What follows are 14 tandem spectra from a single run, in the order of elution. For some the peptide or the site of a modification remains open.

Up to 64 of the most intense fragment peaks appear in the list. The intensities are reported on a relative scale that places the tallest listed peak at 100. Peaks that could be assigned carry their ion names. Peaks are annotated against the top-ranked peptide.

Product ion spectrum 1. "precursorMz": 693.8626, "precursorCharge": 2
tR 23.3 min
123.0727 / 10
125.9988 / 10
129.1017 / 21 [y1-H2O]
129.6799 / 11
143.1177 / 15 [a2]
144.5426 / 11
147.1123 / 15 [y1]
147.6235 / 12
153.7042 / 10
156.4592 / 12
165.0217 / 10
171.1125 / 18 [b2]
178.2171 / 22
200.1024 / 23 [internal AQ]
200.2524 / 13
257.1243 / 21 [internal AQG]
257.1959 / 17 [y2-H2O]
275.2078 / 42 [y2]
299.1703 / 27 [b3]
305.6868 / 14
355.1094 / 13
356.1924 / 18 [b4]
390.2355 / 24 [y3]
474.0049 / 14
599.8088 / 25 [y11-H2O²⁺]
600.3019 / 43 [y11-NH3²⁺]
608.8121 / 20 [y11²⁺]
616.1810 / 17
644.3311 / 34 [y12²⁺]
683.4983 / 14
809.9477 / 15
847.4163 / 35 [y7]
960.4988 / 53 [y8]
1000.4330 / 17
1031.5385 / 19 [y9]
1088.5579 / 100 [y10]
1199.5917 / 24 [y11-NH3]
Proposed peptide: VAQGALNEVN[Deamidated]DKK, medium, 80%; else VAQGALN[Deamidated]EVNDKK, very low, 15%
Protein: SusC-like TonB-dependent receptor (Fjoh_3525, A5FE36); Observed mass: 1385.711 Da

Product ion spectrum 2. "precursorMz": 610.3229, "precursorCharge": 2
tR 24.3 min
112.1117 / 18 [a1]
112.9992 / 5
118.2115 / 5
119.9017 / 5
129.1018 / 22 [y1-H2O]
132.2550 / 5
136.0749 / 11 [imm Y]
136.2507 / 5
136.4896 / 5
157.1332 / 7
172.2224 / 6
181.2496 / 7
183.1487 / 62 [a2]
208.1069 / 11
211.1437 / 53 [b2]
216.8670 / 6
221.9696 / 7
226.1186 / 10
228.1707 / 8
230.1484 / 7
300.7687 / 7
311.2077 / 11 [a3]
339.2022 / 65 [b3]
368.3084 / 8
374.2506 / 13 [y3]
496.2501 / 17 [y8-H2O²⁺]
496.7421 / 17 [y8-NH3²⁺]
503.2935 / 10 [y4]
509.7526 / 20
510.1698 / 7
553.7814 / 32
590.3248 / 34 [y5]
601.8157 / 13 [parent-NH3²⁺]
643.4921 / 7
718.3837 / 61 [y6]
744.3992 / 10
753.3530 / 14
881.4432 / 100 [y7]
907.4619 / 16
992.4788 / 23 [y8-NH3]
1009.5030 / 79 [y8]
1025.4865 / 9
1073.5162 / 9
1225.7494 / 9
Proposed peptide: [Delta:H(2)C(2)]-LAQYQSEARK, low, 40%
Observed mass: 1218.631 Da

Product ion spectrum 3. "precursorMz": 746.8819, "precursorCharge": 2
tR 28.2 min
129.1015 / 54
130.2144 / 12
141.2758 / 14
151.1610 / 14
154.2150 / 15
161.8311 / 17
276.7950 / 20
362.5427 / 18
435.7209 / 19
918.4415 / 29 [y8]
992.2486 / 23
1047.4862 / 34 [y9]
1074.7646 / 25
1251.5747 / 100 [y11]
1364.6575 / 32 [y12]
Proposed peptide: KIGFEGGQM[Oxidation]P[Oxidation]LQR, very low, 35%
Observed mass: 1491.749 Da

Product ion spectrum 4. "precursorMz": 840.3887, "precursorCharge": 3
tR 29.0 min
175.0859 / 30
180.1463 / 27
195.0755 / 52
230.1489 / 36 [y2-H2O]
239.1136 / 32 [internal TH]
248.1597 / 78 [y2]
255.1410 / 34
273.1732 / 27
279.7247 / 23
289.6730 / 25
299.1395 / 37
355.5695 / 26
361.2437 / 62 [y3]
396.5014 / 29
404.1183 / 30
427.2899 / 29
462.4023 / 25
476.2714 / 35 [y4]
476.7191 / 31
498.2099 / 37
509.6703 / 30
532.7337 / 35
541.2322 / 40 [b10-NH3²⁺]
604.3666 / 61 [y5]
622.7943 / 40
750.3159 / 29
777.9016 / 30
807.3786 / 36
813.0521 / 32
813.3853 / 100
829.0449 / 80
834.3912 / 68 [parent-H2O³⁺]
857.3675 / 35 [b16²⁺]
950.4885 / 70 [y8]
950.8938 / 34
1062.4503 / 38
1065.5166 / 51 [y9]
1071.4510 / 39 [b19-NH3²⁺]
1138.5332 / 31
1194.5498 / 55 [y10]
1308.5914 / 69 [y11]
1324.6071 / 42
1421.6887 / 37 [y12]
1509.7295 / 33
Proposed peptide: QM[Oxidation]GGHFVTHSLNEDGSW[Oxidation]KDLTK, very low, 30%
Observed mass: 2518.144 Da

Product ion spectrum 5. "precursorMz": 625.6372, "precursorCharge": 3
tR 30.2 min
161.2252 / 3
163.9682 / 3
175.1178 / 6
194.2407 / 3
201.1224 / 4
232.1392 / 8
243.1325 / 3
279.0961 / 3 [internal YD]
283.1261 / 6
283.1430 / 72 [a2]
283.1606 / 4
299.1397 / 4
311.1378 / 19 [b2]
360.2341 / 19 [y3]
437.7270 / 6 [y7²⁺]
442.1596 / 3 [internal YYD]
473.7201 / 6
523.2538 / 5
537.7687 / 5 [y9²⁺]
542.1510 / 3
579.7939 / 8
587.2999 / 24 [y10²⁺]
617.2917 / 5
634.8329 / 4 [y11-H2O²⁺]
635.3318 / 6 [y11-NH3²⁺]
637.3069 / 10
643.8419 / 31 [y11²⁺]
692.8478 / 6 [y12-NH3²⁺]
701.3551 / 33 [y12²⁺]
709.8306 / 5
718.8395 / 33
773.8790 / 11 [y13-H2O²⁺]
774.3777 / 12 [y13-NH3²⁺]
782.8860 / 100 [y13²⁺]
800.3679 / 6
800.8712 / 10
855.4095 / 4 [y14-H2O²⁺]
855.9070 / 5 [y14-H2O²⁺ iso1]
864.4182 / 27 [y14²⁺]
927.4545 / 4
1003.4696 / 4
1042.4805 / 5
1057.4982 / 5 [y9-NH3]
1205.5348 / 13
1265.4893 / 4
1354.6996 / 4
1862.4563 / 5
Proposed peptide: FYYDIVAERENN[Deamidated]GRK, high, 98%
Modified residues: deamidation on N12; Molecular formula: C83H123N23O27; Protein: oxoglutarate dehydrogenase (succinyl-transferring) (kgd, A5FKI2); Observed mass: 1873.890 Da; Residues whose order the peaks leave open: A7-E8, R9-N12, G13-K15

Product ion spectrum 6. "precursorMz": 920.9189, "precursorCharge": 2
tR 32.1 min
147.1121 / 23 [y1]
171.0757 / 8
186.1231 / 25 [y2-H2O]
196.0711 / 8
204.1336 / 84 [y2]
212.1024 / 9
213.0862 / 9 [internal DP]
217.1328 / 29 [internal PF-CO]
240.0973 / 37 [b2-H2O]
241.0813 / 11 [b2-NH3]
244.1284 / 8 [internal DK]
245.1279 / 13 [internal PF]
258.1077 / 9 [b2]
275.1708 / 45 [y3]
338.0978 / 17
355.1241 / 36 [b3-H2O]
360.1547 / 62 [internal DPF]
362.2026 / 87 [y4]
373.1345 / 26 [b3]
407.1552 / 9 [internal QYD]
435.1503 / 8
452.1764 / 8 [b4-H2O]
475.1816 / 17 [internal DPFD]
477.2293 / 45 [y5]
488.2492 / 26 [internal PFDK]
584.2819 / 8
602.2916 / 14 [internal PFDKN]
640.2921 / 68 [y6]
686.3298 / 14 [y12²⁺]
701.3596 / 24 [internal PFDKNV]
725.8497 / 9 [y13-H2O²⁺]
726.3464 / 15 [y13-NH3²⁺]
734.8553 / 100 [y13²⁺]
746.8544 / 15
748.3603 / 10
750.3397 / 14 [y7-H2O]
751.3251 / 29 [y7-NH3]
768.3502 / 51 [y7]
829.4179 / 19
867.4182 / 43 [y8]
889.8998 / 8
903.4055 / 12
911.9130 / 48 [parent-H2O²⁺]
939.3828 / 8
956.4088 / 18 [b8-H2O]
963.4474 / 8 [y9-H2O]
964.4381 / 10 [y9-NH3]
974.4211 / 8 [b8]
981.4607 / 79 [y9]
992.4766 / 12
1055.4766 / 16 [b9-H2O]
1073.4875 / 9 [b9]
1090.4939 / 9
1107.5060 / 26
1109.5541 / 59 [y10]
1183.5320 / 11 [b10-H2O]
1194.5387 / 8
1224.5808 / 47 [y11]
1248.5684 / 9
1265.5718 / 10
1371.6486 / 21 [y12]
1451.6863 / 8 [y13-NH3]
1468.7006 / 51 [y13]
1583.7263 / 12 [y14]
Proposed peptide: [Acetyl]-TNDPFDKNVQYDSAGK, fairly high, 90%
Modified residues: acetylation on the N-terminus; Molecular formula: C79H117N21O30; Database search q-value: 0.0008; Protein: TonB-dependent receptor, plug (Fjoh_0928, A5FLE9); Observed mass: 1839.823 Da; Residues whose order the peaks leave open: T1-N2

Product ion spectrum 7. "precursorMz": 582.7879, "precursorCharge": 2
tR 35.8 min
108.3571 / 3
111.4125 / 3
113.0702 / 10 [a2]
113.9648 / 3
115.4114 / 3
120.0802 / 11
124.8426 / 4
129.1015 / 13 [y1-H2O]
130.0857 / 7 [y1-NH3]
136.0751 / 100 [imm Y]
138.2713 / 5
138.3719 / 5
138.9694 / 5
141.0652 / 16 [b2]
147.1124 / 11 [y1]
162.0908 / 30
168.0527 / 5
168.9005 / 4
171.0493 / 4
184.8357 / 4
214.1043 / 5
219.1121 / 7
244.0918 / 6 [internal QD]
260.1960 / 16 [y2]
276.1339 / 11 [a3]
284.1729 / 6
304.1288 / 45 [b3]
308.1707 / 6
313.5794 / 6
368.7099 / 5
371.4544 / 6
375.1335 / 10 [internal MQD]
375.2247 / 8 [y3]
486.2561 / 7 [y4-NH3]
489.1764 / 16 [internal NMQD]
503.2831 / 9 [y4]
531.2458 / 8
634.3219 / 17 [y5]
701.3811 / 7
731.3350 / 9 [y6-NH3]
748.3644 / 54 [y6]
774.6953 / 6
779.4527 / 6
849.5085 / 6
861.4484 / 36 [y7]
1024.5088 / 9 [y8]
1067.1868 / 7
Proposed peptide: [Delta:H(2)C(2)]-GGYINMQDIK, fairly high, 90%
Modified residues: an acetaldehyde adduct on the N-terminus; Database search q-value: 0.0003; Protein: Outermembrane protein (Fjoh_3514, A5FE38); Observed mass: 1163.561 Da; Residues whose order the peaks leave open: G1-G2

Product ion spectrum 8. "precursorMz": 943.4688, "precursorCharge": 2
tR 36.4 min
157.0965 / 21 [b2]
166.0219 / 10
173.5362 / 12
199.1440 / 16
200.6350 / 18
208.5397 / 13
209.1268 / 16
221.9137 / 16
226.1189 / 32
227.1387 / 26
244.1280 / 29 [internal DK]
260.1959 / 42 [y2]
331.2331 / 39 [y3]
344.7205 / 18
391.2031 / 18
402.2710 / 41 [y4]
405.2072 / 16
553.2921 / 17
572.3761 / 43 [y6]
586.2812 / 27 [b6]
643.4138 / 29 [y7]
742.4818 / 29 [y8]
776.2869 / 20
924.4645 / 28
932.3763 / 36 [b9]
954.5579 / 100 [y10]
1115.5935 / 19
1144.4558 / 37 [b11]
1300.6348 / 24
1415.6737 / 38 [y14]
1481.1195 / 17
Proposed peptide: GVADKDDAC[Carbamidomethyl]PDVAGLAALK, high, 99%
Modified residues: carbamidomethylation on C9; Molecular formula: C79H132N22O29S; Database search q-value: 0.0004; Protein: OmpA/MotB domain protein (Fjoh_0697, A5FM39); Observed mass: 1884.923 Da; Specificity: one end was not made by the enzyme; Residues whose order the peaks leave open: G1-V2, A3-K5, D7-C9, P10-D11, G14-L15, L18-K19

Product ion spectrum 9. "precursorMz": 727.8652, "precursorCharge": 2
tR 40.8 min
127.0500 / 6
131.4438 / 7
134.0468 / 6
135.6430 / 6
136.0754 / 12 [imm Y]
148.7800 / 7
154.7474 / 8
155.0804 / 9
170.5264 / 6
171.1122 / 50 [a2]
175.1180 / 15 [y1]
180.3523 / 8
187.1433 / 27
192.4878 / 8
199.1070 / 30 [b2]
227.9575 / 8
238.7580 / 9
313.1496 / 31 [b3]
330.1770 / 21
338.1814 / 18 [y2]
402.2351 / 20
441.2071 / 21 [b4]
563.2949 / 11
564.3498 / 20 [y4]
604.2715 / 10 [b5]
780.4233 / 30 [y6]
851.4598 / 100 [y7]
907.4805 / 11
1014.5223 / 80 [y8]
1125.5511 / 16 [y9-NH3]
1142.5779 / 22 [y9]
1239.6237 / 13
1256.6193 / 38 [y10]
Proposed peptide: [Delta:H(2)C(2)]-TANQYASELIYR, medium, 80%
Observed mass: 1453.716 Da

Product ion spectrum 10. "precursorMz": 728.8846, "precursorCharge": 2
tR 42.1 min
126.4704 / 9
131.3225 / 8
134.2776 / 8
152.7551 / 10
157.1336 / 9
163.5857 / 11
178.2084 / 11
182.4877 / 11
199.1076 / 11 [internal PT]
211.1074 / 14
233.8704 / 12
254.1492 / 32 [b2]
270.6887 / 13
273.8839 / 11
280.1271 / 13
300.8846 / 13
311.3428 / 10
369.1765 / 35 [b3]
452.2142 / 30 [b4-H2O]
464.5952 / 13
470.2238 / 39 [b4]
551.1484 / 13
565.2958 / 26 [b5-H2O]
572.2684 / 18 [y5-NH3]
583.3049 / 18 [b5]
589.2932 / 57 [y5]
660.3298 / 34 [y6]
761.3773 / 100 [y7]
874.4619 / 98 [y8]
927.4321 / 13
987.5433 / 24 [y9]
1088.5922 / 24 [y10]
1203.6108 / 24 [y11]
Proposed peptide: [Delta:H(2)C(2)]-INDTLLTAPTSER, fairly high, 90%
Modified residues: an acetaldehyde adduct on the N-terminus; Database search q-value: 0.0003; Protein: Branched-chain-amino-acid aminotransferase (Fjoh_4770, A5FAK5); Observed mass: 1455.755 Da; Residues whose order the peaks leave open: I1-N2, P9-R13

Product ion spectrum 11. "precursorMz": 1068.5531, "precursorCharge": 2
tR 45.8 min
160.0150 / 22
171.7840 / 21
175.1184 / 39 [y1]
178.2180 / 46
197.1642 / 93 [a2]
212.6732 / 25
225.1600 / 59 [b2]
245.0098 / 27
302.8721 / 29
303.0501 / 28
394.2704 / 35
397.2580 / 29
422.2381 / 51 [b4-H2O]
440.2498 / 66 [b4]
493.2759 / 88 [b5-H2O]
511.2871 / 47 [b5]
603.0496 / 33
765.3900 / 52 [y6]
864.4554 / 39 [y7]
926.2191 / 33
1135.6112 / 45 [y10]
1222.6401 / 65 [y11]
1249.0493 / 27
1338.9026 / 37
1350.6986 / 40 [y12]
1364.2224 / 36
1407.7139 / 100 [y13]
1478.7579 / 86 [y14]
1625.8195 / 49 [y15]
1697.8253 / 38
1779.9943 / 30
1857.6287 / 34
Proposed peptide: [Delta:H(2)C(2)]-VVNTAFAGQSTGLVFEGEKR, fairly high, 90%
Modified residues: an acetaldehyde adduct on the N-terminus; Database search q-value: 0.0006; Protein: Heavy metal efflux pump, CzcA family (Fjoh_4462, A5FBE9); Observed mass: 2135.092 Da; Residues whose order the peaks leave open: V1-V2, N3-T4, T11-L13, F15-K19

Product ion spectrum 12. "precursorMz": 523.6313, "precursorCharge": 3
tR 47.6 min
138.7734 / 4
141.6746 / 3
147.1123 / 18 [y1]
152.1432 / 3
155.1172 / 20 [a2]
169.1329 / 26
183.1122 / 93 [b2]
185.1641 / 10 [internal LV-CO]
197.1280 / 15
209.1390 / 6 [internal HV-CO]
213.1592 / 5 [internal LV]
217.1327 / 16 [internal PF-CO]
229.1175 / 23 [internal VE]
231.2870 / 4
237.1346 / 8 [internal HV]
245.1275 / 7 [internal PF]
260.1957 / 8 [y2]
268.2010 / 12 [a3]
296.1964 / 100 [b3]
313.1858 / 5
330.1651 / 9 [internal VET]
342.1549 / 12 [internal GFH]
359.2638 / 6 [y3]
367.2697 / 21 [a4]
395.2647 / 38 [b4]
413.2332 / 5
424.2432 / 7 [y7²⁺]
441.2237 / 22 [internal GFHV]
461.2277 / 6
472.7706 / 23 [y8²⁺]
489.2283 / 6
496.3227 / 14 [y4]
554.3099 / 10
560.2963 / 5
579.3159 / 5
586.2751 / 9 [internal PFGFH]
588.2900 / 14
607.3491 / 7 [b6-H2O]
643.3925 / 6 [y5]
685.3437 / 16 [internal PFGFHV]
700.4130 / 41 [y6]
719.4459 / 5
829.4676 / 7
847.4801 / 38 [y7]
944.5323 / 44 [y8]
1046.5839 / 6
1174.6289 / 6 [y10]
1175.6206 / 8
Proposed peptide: [Delta:H(2)C(2)]-VGLVETPFGFHVIK, fairly high, 90%
Modified residues: an acetaldehyde adduct on the N-terminus; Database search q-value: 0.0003; Protein: Periplasmic chaperone PpiD (Fjoh_1415, A5FK18); Observed mass: 1567.872 Da; Residues whose order the peaks leave open: V1-G2, E5-T6

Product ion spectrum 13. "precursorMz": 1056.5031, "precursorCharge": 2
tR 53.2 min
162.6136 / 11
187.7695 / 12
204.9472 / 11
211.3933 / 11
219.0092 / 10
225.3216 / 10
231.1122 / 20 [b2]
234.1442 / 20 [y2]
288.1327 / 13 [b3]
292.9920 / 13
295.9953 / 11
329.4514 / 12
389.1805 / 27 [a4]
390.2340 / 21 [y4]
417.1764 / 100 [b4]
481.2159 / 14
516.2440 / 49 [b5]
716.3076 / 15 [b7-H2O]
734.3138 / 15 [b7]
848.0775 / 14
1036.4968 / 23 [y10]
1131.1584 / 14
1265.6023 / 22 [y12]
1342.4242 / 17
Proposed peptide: [Delta:H(2)C(2)]-FGGEVMSLTQAQNDAFGVSK, low, 40%
Observed mass: 2110.992 Da

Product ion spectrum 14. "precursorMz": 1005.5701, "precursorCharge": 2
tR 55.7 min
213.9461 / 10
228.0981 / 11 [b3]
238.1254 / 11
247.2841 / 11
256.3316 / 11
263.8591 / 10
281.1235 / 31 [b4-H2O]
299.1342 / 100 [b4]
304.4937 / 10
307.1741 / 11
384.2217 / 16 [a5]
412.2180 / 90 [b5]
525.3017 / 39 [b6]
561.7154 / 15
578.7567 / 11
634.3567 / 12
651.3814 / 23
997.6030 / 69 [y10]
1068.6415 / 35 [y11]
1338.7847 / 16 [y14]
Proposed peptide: [Delta:H(2)C(2)]-GGSALLFGNVAPGGIVNLVTK, low, 40%
Observed mass: 2009.126 Da

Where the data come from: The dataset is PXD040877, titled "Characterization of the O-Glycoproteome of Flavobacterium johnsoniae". Organism: Flavobacterium johnsoniae UW101. Conditions of this sample: strain: UW101; extract: SDS-PAGE gel bands, trypsin digest. Enzymatic digestion was performed using trypsin. The instrument in this experiment was Orbitrap Fusion Lumos.